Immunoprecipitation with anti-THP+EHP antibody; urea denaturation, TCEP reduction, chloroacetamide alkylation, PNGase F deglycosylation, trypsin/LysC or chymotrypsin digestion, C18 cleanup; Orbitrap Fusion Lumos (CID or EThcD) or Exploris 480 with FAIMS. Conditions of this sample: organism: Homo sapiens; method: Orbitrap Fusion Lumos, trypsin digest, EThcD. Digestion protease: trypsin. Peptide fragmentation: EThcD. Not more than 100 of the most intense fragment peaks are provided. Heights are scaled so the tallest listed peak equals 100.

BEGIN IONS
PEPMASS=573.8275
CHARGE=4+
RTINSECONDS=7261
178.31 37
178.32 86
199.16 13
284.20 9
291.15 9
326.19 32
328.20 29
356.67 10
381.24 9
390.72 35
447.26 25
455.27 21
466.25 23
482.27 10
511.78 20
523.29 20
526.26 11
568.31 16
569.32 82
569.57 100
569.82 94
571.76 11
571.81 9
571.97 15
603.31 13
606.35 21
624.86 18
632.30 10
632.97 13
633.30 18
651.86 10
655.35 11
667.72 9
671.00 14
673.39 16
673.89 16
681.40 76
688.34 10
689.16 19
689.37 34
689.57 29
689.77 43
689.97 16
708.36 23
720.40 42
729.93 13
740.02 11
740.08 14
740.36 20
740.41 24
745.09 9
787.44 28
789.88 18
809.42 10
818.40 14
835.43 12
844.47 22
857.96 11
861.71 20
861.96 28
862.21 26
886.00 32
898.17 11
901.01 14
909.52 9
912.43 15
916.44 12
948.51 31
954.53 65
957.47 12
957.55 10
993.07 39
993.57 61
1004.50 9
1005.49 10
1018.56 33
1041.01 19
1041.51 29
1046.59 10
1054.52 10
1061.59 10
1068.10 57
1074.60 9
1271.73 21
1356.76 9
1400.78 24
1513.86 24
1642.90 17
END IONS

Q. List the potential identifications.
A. QYAILNDILLPELEKHQVR
How sure: high, 90%

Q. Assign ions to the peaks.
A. y7 at 909.52 | y7++ at 455.27 | y9++ at 568.31 | y10++ at 624.86 | y11++ at 681.40 | y17+++ at 667.72 | z4 at 523.29 | z5++ at 326.19 | z6++ at 390.72 | z7++ at 447.26 | z8++ at 511.78 | z11++ at 673.39 | z12++ at 729.93 | z13++ at 787.44 | z14++ at 844.47 | z15++ at 901.01 | z16++ at 957.55 | z17++ at 993.07 | z18++ at 1074.60 | b7 at 818.40 | c5 at 606.35 | c6 at 720.40 | c7 at 835.43 | c8 at 948.51 | c9 at 1061.59 | c11 at 1271.73 | c12 at 1400.78 | c13 at 1513.86 | c14 at 1642.90 | c15++ at 886.00 | c16++ at 954.53 | c17++ at 1018.56 | c18++ at 1068.10 | p-H2O++++ at 569.32 | p-NH3++++ at 569.57 | p-NH3++++ iso1 at 569.82 | z11++ iso1 at 673.89 | z17++ iso1 at 993.57

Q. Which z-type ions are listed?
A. z4, z5, z6, z7, z8, z11, z12, z13, z14, z15, z16, z17 and z18.

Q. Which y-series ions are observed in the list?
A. y7, y9, y10, y11 and y17.

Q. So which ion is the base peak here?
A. The peak at m/z 569.57 is p-NH3++++: the whole peptide after loss of ammonia.

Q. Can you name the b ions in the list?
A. b7.